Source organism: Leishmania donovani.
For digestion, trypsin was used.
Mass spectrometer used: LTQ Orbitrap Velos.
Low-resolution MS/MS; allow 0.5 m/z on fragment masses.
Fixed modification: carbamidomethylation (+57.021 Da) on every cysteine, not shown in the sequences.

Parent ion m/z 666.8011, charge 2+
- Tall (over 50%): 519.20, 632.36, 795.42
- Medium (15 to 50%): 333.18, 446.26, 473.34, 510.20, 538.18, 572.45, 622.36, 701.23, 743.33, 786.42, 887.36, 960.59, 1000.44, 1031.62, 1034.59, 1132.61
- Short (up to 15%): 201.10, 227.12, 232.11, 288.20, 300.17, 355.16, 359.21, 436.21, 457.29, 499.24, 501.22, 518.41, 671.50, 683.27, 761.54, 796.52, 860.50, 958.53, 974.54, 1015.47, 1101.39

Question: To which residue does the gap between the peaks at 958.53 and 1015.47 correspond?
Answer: Between the peaks lies a gap of 56.94, matching glycine (G), for which the residue mass is 57.02.

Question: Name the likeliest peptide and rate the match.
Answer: DSDGYYWITGR
ID confidence: firm
Next best: none

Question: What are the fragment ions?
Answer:
232.11 → y(2)
300.17 → b(3)-H2O
333.18 → y(3)
446.26 → y(4)
499.24 → y(8)-H2O++
510.20 → a(5)
538.18 → b(5)
632.36 → y(5)
683.27 → b(6)-H2O
701.23 → b(6)
795.42 → y(6)
796.52 → y(6) isotope
887.36 → b(7)
958.53 → y(7)
1000.44 → b(8)
1015.47 → y(8)
1101.39 → b(9)

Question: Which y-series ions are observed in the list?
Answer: y2, y3, y4, y5, y6, y7 and y8.

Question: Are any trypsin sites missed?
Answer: None.

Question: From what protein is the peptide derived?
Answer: Acetyl-coenzyme A synthetase (LDHU3_23.0810, A0A6J8FBF1), residues 557 to 567 (shared; other genes: 9).